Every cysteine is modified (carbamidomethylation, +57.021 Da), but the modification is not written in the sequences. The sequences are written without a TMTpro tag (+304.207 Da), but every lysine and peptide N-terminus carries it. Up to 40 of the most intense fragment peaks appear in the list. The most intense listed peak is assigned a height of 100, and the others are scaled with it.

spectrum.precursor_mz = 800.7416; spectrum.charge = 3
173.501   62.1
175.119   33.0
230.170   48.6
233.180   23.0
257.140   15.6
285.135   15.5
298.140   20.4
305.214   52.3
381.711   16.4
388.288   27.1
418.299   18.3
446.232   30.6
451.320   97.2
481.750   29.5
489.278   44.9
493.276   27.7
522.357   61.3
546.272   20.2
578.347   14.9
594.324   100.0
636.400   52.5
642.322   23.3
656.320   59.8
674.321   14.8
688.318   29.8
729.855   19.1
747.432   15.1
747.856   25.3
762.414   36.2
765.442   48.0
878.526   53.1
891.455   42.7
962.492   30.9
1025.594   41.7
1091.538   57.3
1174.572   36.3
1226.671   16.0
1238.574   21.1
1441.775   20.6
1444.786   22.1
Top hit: GMTPAEAEM[+15.9949]HFLENAK (confidence 0.99)
Modifications: oxidation on M9 | Formula: C92[13C]14H168N22[15N]4O32S2 | Error: -3.4 ppm | Bond coverage: 13 of 15 | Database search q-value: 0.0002 | Observed mass: 2399.203 Da | Order not fixed by the main ion series: G1-M2, P4-A5
Fragment ions: 257.14 -> internal-HF-CO; 285.14 -> internal-HF; 298.14 -> internal-PAE; 305.21 -> cleaved tag; 451.32 -> y1; 493.28 -> b2; 522.36 -> y2; 594.32 -> b3; 636.40 -> y3; 688.32 -> b10++; 747.43 -> y4-H2O; 762.41 -> b5; 765.44 -> y4; 878.53 -> y5; 891.46 -> b6; 962.49 -> b7; 1025.59 -> y6; 1091.54 -> b8; 1174.57 -> b9-CH4SO; 1238.57 -> b9

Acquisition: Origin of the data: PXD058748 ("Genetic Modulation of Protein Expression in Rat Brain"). The sample under study is from Rattus norvegicus. The sample: material: whole brain. Digestion: trypsin. Run on Orbitrap Fusion, fragmented with HCD.